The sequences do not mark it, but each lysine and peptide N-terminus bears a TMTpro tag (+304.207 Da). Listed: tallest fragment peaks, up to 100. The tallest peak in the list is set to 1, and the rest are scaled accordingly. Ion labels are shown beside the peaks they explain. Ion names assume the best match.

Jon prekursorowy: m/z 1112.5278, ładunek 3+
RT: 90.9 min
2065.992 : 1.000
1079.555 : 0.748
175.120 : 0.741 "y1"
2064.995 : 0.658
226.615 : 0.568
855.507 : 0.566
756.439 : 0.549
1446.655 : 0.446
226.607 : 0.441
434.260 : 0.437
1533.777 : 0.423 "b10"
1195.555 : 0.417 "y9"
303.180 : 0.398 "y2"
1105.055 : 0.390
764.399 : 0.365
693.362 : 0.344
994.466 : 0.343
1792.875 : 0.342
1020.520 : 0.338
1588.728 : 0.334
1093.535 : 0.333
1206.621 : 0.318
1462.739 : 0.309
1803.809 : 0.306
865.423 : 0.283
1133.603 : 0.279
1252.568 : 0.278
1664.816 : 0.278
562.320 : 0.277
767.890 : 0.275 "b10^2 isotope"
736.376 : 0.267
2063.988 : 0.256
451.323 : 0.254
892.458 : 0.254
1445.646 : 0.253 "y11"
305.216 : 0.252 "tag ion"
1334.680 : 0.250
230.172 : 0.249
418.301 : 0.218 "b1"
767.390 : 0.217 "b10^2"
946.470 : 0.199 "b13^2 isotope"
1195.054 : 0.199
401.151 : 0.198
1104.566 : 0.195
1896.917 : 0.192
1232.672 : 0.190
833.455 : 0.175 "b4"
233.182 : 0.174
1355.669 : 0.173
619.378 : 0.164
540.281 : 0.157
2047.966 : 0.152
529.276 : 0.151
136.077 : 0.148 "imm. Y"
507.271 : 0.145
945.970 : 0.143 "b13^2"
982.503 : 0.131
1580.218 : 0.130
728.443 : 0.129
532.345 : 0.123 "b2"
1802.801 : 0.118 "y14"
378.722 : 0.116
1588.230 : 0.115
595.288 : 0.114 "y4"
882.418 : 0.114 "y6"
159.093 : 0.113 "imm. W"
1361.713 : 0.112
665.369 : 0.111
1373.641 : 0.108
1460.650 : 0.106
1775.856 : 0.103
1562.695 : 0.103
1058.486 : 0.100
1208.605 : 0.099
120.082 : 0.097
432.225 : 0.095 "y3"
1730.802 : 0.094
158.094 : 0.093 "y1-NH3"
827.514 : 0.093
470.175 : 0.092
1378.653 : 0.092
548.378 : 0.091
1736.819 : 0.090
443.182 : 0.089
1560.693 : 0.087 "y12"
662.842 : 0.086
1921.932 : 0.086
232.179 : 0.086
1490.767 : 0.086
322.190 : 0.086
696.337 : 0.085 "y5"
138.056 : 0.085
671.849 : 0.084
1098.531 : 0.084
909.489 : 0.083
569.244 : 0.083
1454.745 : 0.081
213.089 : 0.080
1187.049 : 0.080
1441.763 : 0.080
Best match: LNWDDRTVNDLEDSYGQQWTYEQR (confidence 99%)
Chemical formula: C139[13C]7H212N38[15N]2O50; Precursor error: +4.9 ppm; Matched intensity: 22%; Bonds covered: 13 of 23; Precursor neutral mass: 3334.562 Da

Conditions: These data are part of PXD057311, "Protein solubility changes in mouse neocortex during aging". Organism of origin: Mus musculus. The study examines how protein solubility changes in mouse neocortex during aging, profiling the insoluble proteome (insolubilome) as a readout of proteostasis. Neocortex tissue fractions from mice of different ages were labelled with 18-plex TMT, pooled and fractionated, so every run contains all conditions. Sample conditions: run type: fraction series; material: neocortex; fraction: basic pH fraction 54. Proteins were subjected to digestion with trypsin. The spectra come from Orbitrap Exploris 480, and fragmentation was by HCD.